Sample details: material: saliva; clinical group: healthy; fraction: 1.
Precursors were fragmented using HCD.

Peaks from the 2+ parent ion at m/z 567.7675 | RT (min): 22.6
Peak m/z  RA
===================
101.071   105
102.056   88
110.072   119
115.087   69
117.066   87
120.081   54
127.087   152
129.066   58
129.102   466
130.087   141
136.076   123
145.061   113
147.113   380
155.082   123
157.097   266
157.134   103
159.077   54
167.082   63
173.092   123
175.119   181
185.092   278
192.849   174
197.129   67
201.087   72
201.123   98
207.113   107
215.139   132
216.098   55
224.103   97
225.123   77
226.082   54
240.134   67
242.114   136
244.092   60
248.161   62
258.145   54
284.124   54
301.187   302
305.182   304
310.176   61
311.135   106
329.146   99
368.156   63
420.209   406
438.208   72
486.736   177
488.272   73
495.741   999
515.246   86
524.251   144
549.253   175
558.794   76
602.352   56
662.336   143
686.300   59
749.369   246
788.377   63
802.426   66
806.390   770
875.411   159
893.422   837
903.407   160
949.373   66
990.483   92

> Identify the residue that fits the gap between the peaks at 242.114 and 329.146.
The separation is 87.032, consistent with serine (S) at residue mass 87.032.

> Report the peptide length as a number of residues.
Length: 12 residues.

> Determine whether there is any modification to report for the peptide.
Modified: yes (deamidation on N9).

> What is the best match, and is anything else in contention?
SGPSGSLEN[Deamidated]GTK
Posterior probability: 99%
Also possible: none found

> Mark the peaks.
147.113 = y(1), 248.161 = y(2), 305.182 = y(3), 420.209 = y(4), 549.253 = y(5), 662.336 = y(6), 749.369 = y(7), 806.390 = y(8), 893.422 = y(9), 990.483 = y(10), 495.741 = y(10)^2+, 524.251 = y(11)^2+, 145.061 = b(2), 242.114 = b(3), 329.146 = b(4), 129.102 = y(1)-H2O, 130.087 = y(1)-NH3, 788.377 = y(8)-H2O, 875.411 = y(9)-H2O, 438.208 = y(9)-H2O^2+, 486.736 = y(10)-H2O^2+, 515.246 = y(11)-H2O^2+, 224.103 = b(3)-H2O, 311.135 = b(4)-H2O, 368.156 = b(5)-H2O, 117.066 = a(2), 127.087 = int. GP-CO, 155.082 = int. GP, 157.097 = int. PS-CO, 159.077 = int. GT, 167.082 = int. PS-H2O, 185.092 = int. PS, 201.123 = int. SL, 240.134 = int. GSL-H2O, 258.145 = int. GSL, 102.056 = imm E

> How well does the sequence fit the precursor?
We calculate m/z 567.7673, so the error is +0.4 ppm.